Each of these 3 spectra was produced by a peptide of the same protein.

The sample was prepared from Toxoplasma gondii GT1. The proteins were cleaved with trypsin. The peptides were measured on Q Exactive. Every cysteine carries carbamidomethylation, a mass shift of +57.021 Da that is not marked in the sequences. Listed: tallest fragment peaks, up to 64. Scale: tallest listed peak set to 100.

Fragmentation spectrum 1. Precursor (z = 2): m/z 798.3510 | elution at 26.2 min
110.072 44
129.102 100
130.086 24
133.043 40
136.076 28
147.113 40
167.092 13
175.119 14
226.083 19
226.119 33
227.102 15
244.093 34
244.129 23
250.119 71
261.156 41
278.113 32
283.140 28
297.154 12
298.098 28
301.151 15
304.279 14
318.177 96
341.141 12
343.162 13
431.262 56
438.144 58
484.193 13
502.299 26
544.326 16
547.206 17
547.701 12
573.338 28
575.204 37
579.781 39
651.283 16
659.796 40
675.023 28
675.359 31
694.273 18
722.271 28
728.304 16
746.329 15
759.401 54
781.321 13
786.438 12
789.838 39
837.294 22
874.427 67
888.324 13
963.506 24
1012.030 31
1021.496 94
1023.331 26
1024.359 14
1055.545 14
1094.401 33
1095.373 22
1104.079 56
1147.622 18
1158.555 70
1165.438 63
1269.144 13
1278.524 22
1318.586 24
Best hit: NYCHFDGEAALGNK - very strong, 99%
Fragment annotation:
| m/z | ion |
|---|---|
| 110.072 | imm(H) |
| 129.102 | y1-H2O |
| 130.086 | y1-NH3 |
| 133.043 | imm(C(cam)) |
| 136.076 | imm(Y) |
| 147.113 | y1 |
| 244.129 | y2-NH3 |
| 250.119 | a2 |
| 261.156 | y2 |
| 278.113 | b2 |
| 298.098 | internal-CH |
| 301.151 | y3-NH3 |
| 318.177 | y3 |
| 431.262 | y4 |
| 438.144 | b3 |
| 502.299 | y5 |
| 547.206 | a4 |
| 547.701 | b9++ |
| 573.338 | y6 |
| 575.204 | b4 |
| 579.781 | y11++ |
| 651.283 | y12-NH3++ |
| 659.796 | y12++ |
| 694.273 | a5 |
| 722.271 | b5 |
| 759.401 | y8 |
| 789.838 | p-NH3++ |
| 837.294 | b6 |
| 874.427 | y9 |
| 1021.496 | y10 |
| 1094.401 | b9 |
| 1158.555 | y11 |
| 1165.438 | b10 |
| 1278.524 | b11 |
| 1318.586 | y12 |

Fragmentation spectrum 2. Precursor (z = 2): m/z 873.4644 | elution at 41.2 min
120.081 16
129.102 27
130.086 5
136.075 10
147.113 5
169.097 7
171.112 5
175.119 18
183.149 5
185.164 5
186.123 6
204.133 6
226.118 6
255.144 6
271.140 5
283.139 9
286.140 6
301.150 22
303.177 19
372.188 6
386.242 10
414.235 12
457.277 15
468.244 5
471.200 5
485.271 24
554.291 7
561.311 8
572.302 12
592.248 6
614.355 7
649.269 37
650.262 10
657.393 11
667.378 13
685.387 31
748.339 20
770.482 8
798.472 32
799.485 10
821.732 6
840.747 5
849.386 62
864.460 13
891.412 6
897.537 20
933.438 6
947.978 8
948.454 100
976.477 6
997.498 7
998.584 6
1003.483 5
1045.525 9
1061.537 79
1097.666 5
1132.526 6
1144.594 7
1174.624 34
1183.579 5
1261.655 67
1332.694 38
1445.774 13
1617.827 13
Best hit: KGDLASLIVTVGCEQR - very strong, 99%
Fragment annotation:
| m/z | ion |
|---|---|
| 169.097 | b2-NH3 |
| 175.119 | y1 |
| 186.123 | b2 |
| 283.139 | b3-H2O |
| 286.140 | internal-GDL |
| 301.150 | b3 |
| 303.177 | y2 |
| 386.242 | a4 |
| 414.235 | b4 |
| 457.277 | a5 |
| 468.244 | b5-NH3 |
| 485.271 | b5 |
| 554.291 | b6-H2O |
| 572.302 | b6 |
| 592.248 | y4 |
| 649.269 | y5 |
| 657.393 | a7 |
| 667.378 | b7-H2O |
| 685.387 | b7 |
| 748.339 | y6 |
| 798.472 | b8 |
| 849.386 | y7 |
| 864.460 | p-H2O++ |
| 897.537 | b9 |
| 948.454 | y8 |
| 998.584 | b10 |
| 1061.537 | y9 |
| 1174.624 | y10 |
| 1261.655 | y11 |
| 1332.694 | y12 |
| 1445.774 | y13 |
| 1617.827 | y15 |

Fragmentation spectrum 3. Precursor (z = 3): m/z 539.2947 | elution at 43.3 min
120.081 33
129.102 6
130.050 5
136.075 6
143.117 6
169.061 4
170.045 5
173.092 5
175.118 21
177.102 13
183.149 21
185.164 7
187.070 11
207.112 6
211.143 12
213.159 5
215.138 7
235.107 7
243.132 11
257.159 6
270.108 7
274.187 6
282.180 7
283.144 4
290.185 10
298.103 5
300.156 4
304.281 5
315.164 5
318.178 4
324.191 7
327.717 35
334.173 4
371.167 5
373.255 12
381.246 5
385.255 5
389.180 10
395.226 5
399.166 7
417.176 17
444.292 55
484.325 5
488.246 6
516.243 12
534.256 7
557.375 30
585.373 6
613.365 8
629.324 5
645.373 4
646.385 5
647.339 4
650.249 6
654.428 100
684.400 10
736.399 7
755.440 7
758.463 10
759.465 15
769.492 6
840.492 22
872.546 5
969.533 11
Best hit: EASFVLEGEPLAVVR - very strong, 99%
Fragment annotation:
| m/z | ion |
|---|---|
| 120.081 | imm(F) |
| 169.061 | internal-EG-H2O |
| 173.092 | a2 |
| 175.118 | y1 |
| 183.149 | internal-PL-CO |
| 185.164 | internal-VL-CO |
| 187.070 | internal-EG |
| 207.112 | internal-SF-CO |
| 211.143 | internal-PL |
| 213.159 | internal-VL |
| 215.138 | internal-LE-CO |
| 235.107 | internal-SF |
| 243.132 | internal-LE |
| 257.159 | y2-NH3 |
| 270.108 | b3-H2O |
| 274.187 | y2 |
| 282.180 | internal-PLA |
| 300.156 | internal-LEG |
| 327.717 | y6++ |
| 334.173 | internal-SFV |
| 373.255 | y3 |
| 381.246 | internal-PLAV |
| 417.176 | b4-H2O |
| 444.292 | y4 |
| 516.243 | b5-H2O |
| 534.256 | b5 |
| 557.375 | y5 |
| 629.324 | b6-H2O |
| 647.339 | b6 |
| 654.428 | y6 |
| 840.492 | y8 |
| 969.533 | y9 |

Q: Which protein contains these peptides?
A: Phosphorylase family protein (TGGT1_310640, A0A125YRW3).

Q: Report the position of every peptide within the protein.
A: KGDLASLIVTVGCEQR (24-39), EASFVLEGEPLAVVR (92-106), NYCHFDGEAALGNK (134-147).

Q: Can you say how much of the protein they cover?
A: In residues: 45 of 303, or 15%.